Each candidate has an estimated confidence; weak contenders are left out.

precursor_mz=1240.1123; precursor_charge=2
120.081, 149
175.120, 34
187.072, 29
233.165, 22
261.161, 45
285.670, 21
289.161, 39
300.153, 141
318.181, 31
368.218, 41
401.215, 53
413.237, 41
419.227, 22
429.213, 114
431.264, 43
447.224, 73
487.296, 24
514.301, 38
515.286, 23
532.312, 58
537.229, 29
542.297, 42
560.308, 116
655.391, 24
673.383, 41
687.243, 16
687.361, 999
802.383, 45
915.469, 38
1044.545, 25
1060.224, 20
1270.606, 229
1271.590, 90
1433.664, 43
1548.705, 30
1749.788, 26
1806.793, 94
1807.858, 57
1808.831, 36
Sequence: EGLFLIGTTNYPEEIDPGLMNR, 99%
Modifications: none
Monoisotopic mass: 2478.2101 Da
Error: -0.0 ppm
Matched intensity: 79%
Protein match: Uncharacterized ATPase YjoB (yjoB, O34703)
Taxon: Bacillus subtilis
Neutral mass: 2478.210 Da
Residues the ladder does not order: E1-G2, T8-N10, P12-E14, P17-M20
Identified fragments: 687.361 = y6; 1270.606 = y11; 120.081 = immonium F; 300.153 = b3; 560.308 = b5; 429.213 = b4-H2O; 447.224 = b4; 532.312 = a5; 802.383 = y7; 261.161 = internal LF; 1433.664 = y12; 431.264 = internal GLFL; 542.297 = b5-H2O; 673.383 = b6; 289.161 = y2; 915.469 = y8; 175.120 = y1; 318.181 = internal GLF; 187.072 = b2; 1749.788 = y15; 655.391 = b6-H2O; 419.227 = a4; 233.165 = internal LF-CO

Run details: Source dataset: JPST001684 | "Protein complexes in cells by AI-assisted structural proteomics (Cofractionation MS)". Material from Bacillus subtilis subsp. subtilis str. 168 was analysed. Recorded for this sample: strain: 168. Enzyme: trypsin. Spectra from Q Exactive.